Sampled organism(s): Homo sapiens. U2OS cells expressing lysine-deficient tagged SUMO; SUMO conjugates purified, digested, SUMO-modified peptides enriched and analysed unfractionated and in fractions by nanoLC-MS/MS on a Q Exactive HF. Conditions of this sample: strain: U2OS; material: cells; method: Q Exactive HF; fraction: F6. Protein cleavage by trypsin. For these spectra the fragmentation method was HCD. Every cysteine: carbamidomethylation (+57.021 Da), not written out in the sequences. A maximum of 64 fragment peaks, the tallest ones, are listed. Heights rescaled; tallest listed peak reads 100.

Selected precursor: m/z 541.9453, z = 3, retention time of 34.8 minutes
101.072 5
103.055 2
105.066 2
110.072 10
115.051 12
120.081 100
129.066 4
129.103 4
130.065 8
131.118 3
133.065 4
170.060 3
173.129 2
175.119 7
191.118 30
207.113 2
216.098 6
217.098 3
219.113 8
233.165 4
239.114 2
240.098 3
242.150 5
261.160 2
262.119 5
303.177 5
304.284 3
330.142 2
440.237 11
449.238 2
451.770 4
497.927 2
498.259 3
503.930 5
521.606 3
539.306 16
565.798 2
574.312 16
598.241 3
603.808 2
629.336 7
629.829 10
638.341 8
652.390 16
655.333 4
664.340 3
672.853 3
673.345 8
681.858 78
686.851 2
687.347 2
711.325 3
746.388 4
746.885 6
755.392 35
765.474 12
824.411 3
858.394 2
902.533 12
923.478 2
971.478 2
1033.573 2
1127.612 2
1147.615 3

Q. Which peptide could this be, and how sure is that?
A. [Carbamyl]-AFSQNMHLIVHQR
Probability: 0.99

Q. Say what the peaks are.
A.
imm. Q: 101.072
imm. H: 110.072
b1: 115.051
imm. F: 120.081
y1: 175.119
int(SQ): 216.098
b2: 262.119
y2: 303.177
int(SQN): 330.142
y3: 440.237
y7^2: 451.770
y12^3: 503.930
y4: 539.306
y9-17^2: 565.798
y9^2: 574.312
y10-17^2: 629.829
y10^2: 638.341
y5: 652.390
y11-18^2: 672.853
y11-17^2: 673.345
y11^2: 681.858
y12-18^2: 746.388
y12-17^2: 746.885
y12^2: 755.392
y6: 765.474
y7: 902.533
y8: 1033.573
y9: 1147.615